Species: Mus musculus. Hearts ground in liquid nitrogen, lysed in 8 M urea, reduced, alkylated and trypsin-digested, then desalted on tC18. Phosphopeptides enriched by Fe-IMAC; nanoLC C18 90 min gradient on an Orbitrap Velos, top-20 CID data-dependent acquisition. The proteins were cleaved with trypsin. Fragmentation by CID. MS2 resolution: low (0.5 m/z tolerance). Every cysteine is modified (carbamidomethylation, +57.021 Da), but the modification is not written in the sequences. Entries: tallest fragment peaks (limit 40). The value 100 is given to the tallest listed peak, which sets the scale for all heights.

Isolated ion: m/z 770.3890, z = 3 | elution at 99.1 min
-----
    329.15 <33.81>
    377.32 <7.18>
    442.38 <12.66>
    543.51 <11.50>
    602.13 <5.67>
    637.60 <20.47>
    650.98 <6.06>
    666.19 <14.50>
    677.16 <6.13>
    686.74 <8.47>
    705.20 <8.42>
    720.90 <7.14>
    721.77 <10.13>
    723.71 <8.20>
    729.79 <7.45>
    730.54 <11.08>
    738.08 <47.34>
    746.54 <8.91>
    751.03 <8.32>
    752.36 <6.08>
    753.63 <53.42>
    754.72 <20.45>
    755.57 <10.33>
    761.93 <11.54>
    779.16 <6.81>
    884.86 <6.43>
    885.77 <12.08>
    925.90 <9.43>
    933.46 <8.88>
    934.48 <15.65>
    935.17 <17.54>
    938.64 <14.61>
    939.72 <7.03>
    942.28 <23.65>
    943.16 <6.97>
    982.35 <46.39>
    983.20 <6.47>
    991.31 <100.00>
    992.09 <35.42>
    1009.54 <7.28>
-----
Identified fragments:
m/z 329.15: y3
m/z 377.32: y7²⁺
m/z 442.38: y4
m/z 543.51: y5
m/z 602.13: b11-H3PO4²⁺
m/z 637.60: b12-H3PO4²⁺
m/z 650.98: b11²⁺
m/z 666.19: b13-H3PO4²⁺
m/z 686.74: b12²⁺
m/z 729.79: b14-H3PO4²⁺
m/z 738.08: parent-H3PO4³⁺
m/z 753.63: y7
m/z 754.72: y7 iso1
m/z 885.77: b17-H3PO4²⁺
m/z 934.48: b17²⁺
m/z 938.64: y9
m/z 939.72: y9 iso1
m/z 942.28: b18-H3PO4²⁺
m/z 982.35: b18-H2O²⁺
m/z 991.31: b18²⁺
m/z 1009.54: y10
Plausible peptides:
#1 RISIVES[+79.9663]CFGAAGQPLTIPGR [toss-up, 50%]
#2 RIS[+79.9663]IVESCFGAAGQPLTIPGR [toss-up, 40%]
Organism: Mus musculus; Neutral mass: 2308.145 Da